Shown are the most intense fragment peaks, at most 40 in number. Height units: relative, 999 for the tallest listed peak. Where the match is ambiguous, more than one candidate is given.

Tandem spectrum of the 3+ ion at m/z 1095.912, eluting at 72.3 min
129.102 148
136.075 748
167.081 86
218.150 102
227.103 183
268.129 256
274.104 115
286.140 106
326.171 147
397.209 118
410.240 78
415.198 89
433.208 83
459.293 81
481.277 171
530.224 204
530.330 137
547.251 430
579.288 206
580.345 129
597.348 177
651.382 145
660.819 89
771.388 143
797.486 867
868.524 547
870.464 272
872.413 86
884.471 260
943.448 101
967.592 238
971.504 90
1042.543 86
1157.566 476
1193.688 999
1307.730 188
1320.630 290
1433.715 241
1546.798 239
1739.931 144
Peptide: GIVKDEELSADYIIPSTFNPEVAPAVAAAVAK, 99%
Chemical formula: C149H237N35O48; Bond coverage: 16 of 31; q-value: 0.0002; Observed mass: 3284.714 Da; Order not fixed by the main ion series: G1-E7, P15-F18, P20-E21, P24-V26, A28-V30, A31-K32
Fragment assignments: 129.102 y1-H2O, 136.075 imm. Y, 218.150 y2, 227.103 internal PE, 268.129 internal PST-H2O, 274.104 internal SAD, 286.140 internal PST, 326.171 internal PEV, 397.209 internal PEVA, 410.240 internal PAVAA, 433.208 internal PSTF, 459.293 y5, 481.277 internal PAVAAA, 530.330 y6, 547.251 internal PSTFN, 579.288 b11++, 597.348 y13++, 660.819 b12++, 771.388 b7, 797.486 y9, 868.524 y10, 870.464 y18++, 884.471 b8, 967.592 y11, 971.504 b9, 1042.543 b10, 1157.566 b11, 1193.688 y13, 1307.730 y14, 1320.630 b12, 1433.715 b13, 1546.798 b14, 1739.931 y18

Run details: Proteins were cut into peptides with trypsin. Spectra were recorded on Orbitrap Exploris 480 using HCD fragmentation.